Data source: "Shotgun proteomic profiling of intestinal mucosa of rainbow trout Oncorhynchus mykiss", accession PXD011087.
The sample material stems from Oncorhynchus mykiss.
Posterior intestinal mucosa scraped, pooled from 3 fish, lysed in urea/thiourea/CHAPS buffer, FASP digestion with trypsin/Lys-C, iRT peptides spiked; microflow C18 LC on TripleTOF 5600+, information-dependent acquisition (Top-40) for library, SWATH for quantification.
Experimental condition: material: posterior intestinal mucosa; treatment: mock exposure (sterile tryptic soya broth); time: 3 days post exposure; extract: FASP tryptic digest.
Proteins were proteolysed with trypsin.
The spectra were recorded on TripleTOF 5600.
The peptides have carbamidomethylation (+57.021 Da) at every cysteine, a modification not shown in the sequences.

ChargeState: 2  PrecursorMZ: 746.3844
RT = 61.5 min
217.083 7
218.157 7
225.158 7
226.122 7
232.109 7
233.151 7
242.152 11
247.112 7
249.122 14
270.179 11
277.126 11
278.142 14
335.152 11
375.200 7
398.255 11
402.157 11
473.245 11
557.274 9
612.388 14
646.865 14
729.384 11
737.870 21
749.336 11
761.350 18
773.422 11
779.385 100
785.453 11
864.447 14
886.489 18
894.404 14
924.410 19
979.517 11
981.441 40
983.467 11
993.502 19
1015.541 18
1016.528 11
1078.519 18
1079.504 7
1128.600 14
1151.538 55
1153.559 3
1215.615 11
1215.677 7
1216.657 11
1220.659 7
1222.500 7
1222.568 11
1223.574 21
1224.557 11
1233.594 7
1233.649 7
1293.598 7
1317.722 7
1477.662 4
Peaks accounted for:
| m/z | ion |
|---|---|
| 335.15 | y2 |
| 779.39 | y6 |
| 894.40 | y7 |
| 981.44 | y8 |
| 1151.54 | y10 |
| 1222.57 | y11 |
| 270.18 | b3 |
| 737.87 | precursor-NH3 2+ |
Top candidate: GVIAGLSDPYALCR - 90%
Molecular formula: C65H106N18O20S | Bonds covered: 6 of 13 | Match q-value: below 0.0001 | Neutral mass: 1490.754 Da | Order taken from the database: G1-I3, G5-L6, P9-L12, C13-R14